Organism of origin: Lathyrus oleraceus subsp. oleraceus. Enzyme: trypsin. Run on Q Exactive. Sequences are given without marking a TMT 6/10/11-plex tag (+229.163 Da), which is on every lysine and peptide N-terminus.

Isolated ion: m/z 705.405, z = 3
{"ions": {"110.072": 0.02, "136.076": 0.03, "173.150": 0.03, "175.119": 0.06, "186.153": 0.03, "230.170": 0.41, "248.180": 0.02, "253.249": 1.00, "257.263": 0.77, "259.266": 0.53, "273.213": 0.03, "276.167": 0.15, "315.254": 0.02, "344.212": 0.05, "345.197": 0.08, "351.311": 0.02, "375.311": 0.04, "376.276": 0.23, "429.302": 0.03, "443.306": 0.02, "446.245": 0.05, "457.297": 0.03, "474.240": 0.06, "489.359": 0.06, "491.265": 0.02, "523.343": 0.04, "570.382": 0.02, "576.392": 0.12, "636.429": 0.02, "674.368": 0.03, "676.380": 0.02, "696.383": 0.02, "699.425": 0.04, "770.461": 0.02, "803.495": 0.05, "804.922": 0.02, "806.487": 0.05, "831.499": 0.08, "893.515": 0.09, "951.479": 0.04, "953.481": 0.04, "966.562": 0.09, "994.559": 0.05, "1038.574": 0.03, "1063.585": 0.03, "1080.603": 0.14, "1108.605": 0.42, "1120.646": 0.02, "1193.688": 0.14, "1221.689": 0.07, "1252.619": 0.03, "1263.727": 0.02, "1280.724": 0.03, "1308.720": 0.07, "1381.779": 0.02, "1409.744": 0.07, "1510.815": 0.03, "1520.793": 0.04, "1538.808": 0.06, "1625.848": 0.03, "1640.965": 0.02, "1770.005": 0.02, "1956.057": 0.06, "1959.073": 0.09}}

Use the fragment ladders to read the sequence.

At charge 3+, a precursor m/z of 705.405 gives a neutral mass of 2113.193 Da.

For the y series, read from the C-terminus and start from water plus a proton (19.018):
y1 376.276: +357.258 = K(+229.16)
y2 489.359: +113.083 = L/I
y3 576.392: +87.033 = S
y5 806.487: +230.095 = a gap that may be E + T, or M + V (this step gives no order)
y6 893.515: +87.028 = S
y8 1120.646: +227.131 = a gap that may be A + R, or L/I + N, or Q + V (this step gives no order)
y10 1640.965: +520.319 = a gap that may be K(+229.16) + Y (this step gives no order)
y11 1770.005: +129.040 = E
The gap from the last y ion to the whole peptide (MH+) is 344.20, which corresponds to D with the terminal +229.16

b series, reading in from the N-terminus, initial value a proton (1.007):
b1 345.197: +344.190 = D with the terminal +229.16
b2 474.240: +129.043 = E
b3 831.499: +357.259 = K(+229.16)
b4 994.559: +163.060 = Y
b5 1108.605: +114.046 = N
b6 1221.689: +113.084 = L/I
b7 1308.720: +87.031 = S
b9 1538.808: +230.088 = a gap that may be E + T (this step gives no order)
b10 1625.848: +87.040 = S
Subtracting water and the last b ion from MH+: 470.34 = a gap that may be K(+229.16) + L/I (this step gives no order)

Partial sequence: DEKYNLS(230.088 Da)SLK. L stands for leucine or isoleucine, which have the same mass.

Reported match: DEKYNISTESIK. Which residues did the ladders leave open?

230.088 Da is TE, whose residues add up to 230.090.
The peptide's calculated mass is 2113.188 Da.

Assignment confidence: high, 99%
Annotation: 136.076 is immonium Y; 230.170 is tag ion; 344.212 is y4-H2O++; 345.197 is b1; 376.276 is y1; 446.245 is a2; 474.240 is b2; 489.359 is y2; 576.392 is y3; 696.383 is b8-H2O++; 803.495 is a3; 806.487 is y5; 831.499 is b3; 893.515 is y6; 966.562 is a4; 994.559 is b4; 1080.603 is a5; 1108.605 is b5; 1120.646 is y8; 1193.688 is a6; 1221.689 is b6; 1280.724 is a7; 1308.720 is b7; 1510.815 is a9; 1520.793 is b9-H2O; 1538.808 is b9; 1625.848 is b10; 1640.965 is y10; 1770.005 is y11